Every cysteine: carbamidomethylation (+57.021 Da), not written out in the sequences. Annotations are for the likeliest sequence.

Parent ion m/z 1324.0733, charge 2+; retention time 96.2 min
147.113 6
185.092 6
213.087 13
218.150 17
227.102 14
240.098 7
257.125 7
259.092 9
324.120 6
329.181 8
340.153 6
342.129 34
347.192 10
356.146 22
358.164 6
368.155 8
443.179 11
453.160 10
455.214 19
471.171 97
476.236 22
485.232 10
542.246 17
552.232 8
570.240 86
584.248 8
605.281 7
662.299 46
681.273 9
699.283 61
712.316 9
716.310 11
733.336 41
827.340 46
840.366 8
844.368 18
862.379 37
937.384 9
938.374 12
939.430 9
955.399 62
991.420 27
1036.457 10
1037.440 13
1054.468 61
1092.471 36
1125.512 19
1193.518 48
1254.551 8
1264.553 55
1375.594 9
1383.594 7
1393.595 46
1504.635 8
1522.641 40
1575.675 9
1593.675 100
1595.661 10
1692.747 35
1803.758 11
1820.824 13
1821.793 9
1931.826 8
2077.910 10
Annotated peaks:
147.113 y1+
185.092 a2+
213.087 b2+
218.150 y2+
227.102 internal PE
257.125 internal QQ
259.092 internal EE
324.120 b3-H2O+
329.181 y3-H2O+
340.153 internal EEV-H2O
342.129 b3+
347.192 y3+
356.146 internal PEE
358.164 internal EEV
443.179 a4+
453.160 b4-H2O+
455.214 internal PEEV
471.171 b4+
476.236 y4+
485.232 internal VEQQ
542.246 a5+
552.232 b5-H2O+
570.240 b5+
605.281 y5+
662.299 y6+
681.273 b6-H2O+
699.283 b6+
712.316 internal PEEVEQ
716.310 y7-NH3+
733.336 y7+
827.340 b7+
844.368 y8-H2O+
862.379 y8+
937.384 b8-H2O+
938.374 b8-NH3+
955.399 b8+
991.420 y9+
1036.457 b9-H2O+
1037.440 b9-NH3+
1054.468 b9+
1092.471 y10+
1125.512 b10+
1193.518 y11+
1254.551 b11+
1264.553 y12+
1375.594 y13-H2O+
1383.594 b12+
1393.595 y13+
1504.635 y14-H2O+
1522.641 y14+
1575.675 y15-H2O+
1593.675 y15+
1692.747 y16+
1931.826 y18-NH3+
2077.910 y19+
Shortlist:
#1 DPEEVEQQVAEEATTEEAGEEEAK (confidence 0.99)
Calculated mass: 2646.1304 Da
Precursor error: +0.6 ppm
Intensity explained: 94%
Cleavages seen: 22 of 23
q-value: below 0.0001
Residues whose order the peaks leave open: D1-P2

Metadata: The sample was digested using trypsin. Dissociation method: HCD.